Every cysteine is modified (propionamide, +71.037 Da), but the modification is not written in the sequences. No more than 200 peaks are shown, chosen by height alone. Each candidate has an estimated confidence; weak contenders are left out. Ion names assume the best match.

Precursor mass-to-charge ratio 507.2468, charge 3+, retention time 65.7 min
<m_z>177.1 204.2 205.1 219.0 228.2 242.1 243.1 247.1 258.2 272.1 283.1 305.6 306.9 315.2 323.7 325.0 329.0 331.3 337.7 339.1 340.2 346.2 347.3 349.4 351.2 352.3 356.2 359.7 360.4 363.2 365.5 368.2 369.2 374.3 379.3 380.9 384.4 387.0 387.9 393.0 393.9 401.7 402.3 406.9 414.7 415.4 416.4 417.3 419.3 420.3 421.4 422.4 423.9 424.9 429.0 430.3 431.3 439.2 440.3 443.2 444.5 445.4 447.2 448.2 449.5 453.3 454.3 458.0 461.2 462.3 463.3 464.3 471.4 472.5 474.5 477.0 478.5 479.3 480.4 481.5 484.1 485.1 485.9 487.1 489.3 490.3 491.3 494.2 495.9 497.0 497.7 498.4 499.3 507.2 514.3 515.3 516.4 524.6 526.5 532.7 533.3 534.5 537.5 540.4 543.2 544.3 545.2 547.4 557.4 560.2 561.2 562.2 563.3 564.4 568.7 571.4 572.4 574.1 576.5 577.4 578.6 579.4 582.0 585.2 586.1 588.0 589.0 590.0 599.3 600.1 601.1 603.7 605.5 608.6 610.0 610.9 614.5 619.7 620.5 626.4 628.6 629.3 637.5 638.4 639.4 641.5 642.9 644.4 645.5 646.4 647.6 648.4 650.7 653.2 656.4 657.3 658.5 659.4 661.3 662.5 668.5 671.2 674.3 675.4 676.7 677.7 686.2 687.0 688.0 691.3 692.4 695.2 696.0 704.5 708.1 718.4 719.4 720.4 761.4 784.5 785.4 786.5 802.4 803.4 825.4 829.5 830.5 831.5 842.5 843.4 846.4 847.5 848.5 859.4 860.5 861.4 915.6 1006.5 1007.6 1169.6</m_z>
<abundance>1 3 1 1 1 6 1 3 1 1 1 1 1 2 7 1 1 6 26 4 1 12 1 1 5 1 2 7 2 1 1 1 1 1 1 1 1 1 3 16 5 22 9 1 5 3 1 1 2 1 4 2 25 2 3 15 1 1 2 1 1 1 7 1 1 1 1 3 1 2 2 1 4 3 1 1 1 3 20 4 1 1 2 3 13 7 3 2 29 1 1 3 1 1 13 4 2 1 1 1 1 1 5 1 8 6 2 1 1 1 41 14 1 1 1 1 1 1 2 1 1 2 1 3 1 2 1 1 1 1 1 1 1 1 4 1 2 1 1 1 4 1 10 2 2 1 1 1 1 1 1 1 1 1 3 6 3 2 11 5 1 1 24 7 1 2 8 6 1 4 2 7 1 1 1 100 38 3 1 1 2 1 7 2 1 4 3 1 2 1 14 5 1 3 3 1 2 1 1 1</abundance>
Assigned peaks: 204.2 = y2 +GK, 351.2 = y3 +F, 514.3 = y4 +Y, 661.3 = y5 +F, 718.4 = y6 +G, 359.7 = y6(2+), 846.4 = y7 +Q, 423.9 = y7(2+), 480.4 = y8(2+) +L, 637.5 = y11(2+) +VTN, 247.1 = b2 +MD, 346.2 = b3 +V, 447.2 = b4 +T, 561.2 = b5 +N, 674.3 = b6 +L, 337.7 = b6(2+), 802.4 = b7 +Q, 401.7 = b7(2+), 859.4 = b8 +G, 430.3 = b8(2+), 543.2 = b5-18, 656.4 = b6-18, 352.3 = y3 M+1, 448.2 = b4 M+1, 515.3 = y4 M+1, 562.2 = b5 M+1, 662.5 = y5 M+1, 675.4 = b6 M+1, 719.4 = y6 M+1, 803.4 = b7 M+1, 847.5 = y7 M+1
Peptide: MDVTNLQGFYFGK (prob. 0.99)
Chemical formula: C70H102N16O20S
Error: +0.6 ppm
Residues the ladder does not order: M1-D2, G12-K13

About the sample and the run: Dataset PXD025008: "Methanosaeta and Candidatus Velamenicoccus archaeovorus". Conditions of this sample: run type: fraction series; organism: Methanosaeta and Candidatus Velamenicoccus archaeovorus (enrichment culture); material: cells; medium: methanogenic medium with limonene as carbon source; extract: 10 000 S pellet (10kS cells); fraction: gel slice 04. Proteolysis was carried out with trypsin. Which instrument and fragmentation? LTQ Orbitrap Velos and CID. Fragment m/z values are accurate only to about 0.5.